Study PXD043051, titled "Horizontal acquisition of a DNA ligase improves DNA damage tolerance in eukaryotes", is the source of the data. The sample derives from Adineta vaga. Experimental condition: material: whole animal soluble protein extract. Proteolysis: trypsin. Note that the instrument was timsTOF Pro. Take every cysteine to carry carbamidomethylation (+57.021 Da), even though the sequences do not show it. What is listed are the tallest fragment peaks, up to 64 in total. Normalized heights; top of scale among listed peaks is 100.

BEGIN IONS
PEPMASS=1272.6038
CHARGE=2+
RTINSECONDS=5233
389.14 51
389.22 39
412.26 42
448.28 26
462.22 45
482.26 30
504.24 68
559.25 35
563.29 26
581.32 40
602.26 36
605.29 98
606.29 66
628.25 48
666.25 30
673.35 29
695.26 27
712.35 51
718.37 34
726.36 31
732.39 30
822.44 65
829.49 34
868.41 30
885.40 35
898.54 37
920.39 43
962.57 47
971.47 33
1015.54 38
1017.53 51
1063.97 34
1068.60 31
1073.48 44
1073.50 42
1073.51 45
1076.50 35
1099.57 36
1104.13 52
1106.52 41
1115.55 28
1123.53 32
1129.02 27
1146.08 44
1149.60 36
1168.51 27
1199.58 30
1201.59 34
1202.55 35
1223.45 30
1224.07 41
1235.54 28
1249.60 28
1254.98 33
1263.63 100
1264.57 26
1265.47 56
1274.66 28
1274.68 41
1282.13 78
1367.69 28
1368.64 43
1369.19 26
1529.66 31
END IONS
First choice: DLAVCLSTFCTSSSPSIITDVDR (confidence 90%)
Mods: only the fixed ones; Molecular formula: C106H174N28O40S2; Calculated mass: 2543.1884 Da; Precursor error: +1.8 ppm; Explained intensity: 15%; Bonds covered: 7 of 22; Neutral mass: 2543.193 Da; Residues whose order the peaks leave open: D1-V4, L6-S14, P15-I17, V21-R23
Assigned peaks: 389.22 = y3, 504.24 = y4, 559.25 = b5, 605.29 = y5, 718.37 = y6, 1015.54 = y9, 1073.50 = y19++, 1529.66 = b14